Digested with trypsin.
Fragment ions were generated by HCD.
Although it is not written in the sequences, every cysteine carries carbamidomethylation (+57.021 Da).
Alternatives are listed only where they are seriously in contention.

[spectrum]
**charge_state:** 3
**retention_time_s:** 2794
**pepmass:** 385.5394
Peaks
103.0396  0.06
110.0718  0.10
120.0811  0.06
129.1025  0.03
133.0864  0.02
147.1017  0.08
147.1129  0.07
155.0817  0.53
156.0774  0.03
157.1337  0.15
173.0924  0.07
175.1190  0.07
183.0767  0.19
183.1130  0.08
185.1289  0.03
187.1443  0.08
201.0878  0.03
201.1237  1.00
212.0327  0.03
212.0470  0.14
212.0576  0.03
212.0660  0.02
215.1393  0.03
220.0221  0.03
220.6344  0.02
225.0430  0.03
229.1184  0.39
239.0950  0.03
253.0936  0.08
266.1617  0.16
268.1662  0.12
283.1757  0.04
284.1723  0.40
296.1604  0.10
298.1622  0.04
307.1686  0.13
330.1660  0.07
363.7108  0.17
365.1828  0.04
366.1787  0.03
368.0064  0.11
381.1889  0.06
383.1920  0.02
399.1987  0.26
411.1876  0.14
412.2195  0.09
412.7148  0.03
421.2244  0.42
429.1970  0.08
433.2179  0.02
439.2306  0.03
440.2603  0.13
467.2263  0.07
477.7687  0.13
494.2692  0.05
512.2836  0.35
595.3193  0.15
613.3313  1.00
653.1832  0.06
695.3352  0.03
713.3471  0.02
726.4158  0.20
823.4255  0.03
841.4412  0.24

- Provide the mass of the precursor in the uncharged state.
  From (m/z − 1.00728) × 3 we get 1153.596 Da.

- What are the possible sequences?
  - EAIN(deam)ITLDHK: secure, 99%

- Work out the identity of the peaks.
  y1 147.11 | y2 284.17 | y3 399.20 | y4 512.28 | y5 613.33 | y5++ 307.17 | y6 726.42 | y6++ 363.71 | y7 841.44 | y7++ 421.22 | y8++ 477.77 | b2 201.09 | b4 429.20 | y1-H2O 129.10 | y2-H2O 266.16 | y3-H2O 381.19 | y4-H2O 494.27 | y5-H2O 595.32 | y5-H2O++ 298.16 | y7-H2O 823.43 | y7-H2O++ 412.22 | y7-NH3++ 412.71 | b2-H2O 183.08 | b3-H2O 296.16 | b4-H2O 411.19 | a2 173.09 | internal-AI-CO 157.13 | internal-AI 185.13 | internal-IT-CO 187.14 | internal-IN(deam)-CO 201.12 | internal-IT 215.14 | internal-IN(deam) 229.12 | internal-DH 253.09 | internal-N(deam)IT 330.17 | internal-LDH 366.18 | internal-TLDH 467.23 | imm. H 110.07

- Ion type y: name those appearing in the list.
  y1, y2, y3, y4, y5, y6, y7 and y8.

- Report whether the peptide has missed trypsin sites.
  Missed cleavages: none.